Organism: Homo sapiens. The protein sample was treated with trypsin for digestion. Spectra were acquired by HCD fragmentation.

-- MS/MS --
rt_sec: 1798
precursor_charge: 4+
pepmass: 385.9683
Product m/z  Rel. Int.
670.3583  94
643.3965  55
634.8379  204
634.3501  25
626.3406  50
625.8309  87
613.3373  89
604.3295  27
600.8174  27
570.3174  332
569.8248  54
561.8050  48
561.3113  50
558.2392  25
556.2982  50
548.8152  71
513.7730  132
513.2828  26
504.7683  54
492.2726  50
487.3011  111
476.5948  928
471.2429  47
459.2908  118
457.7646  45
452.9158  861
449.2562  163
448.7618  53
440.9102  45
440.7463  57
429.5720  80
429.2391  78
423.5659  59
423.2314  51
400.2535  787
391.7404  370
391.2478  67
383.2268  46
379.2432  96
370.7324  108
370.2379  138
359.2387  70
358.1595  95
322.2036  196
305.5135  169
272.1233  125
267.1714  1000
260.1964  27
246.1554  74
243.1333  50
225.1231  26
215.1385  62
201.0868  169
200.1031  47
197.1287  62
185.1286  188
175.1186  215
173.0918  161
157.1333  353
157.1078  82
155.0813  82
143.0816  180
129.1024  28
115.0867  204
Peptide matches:
- LAAELEDRRQLAR | 0.99
Monoisotopic mass: 1539.8481 Da
Error: -2.6 ppm
Bonds covered: 10 of 12
Protein match: Regulation of nuclear pre-mRNA domain-containing protein 1B (RPRD1B, Q9NQG5)
Protein positions: 244-256
Precursor neutral mass: 1539.844 Da
Order not shown by the fragments: E4-E6
Peak identities: 115.0867 [internal AA-CO], 143.0816 [internal AA], 157.1078 [y1-H2O], 157.1333 [a2], 173.0918 [internal AE-CO], 175.1186 [y1], 185.1286 [b2], 201.0868 [internal AE], 215.1385 [y5+++], 225.1231 [internal EL-H2O], 243.1333 [internal EL], 246.1554 [y2], 267.1714 [y6+++], 272.1233 [internal AAE], 305.5135 [y7+++], 322.2036 [y5++], 358.1595 [internal LED], 359.2387 [y3], 391.7404 [y6-NH3++], 400.2535 [y6++], 429.2391 [y10+++], 429.5720 [y10+++ isotope], 448.7618 [y7-H2O++], 449.2562 [y7-NH3++], 452.9158 [y11+++], 457.7646 [y7++], 476.5948 [y12+++], 487.3011 [y4], 513.2828 [y8-H2O++], 513.7730 [y8-NH3++], 556.2982 [internal DRRQ], 569.8248 [y9-H2O++], 570.3174 [y9-NH3++], 634.3501 [y10-H2O++], 634.8379 [y10-NH3++], 643.3965 [y5], 670.3583 [y11-NH3++]